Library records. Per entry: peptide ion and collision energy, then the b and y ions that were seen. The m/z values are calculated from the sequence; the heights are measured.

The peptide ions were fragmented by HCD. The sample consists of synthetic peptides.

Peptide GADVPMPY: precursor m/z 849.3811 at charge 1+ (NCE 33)
129.066 (1) = b2
182.081 (2) = y1
244.093 (19) = b3
279.134 (100) = y2
343.161 (5) = b4
410.174 (4) = y3
440.214 (5) = b5
507.227 (8) = y4
571.254 (2) = b6
606.296 (1) = y5

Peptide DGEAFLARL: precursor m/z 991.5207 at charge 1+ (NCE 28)
302.098 (2) = b3
359.240 (3) = y3
373.135 (6) = b4
520.204 (8) = b5
619.393 (2) = y5
633.288 (7) = b6
690.430 (26) = y6
704.325 (4) = b7
860.426 (21) = b8
876.494 (100) = y8

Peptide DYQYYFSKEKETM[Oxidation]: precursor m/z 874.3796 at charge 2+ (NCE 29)
166.053 (30) = y1
267.101 (46) = y2
279.098 (39) = b2
396.144 (4) = y3
407.156 (100) = b3
508.242 (6) = y8^2
524.238 (19) = y4
570.219 (59) = b4
589.774 (10) = y9^2
653.281 (22) = y5
671.305 (27) = y10^2
733.283 (18) = b5
735.334 (30) = y11^2
741.333 (13) = b11^2
781.376 (21) = y6
791.857 (12) = b12^2
816.866 (22) = y12^2
868.408 (61) = y7
880.351 (7) = b6
1015.477 (62) = y8
1178.540 (54) = y9
1224.521 (9) = b9
1341.603 (25) = y10
1352.616 (10) = b10
1481.658 (6) = b11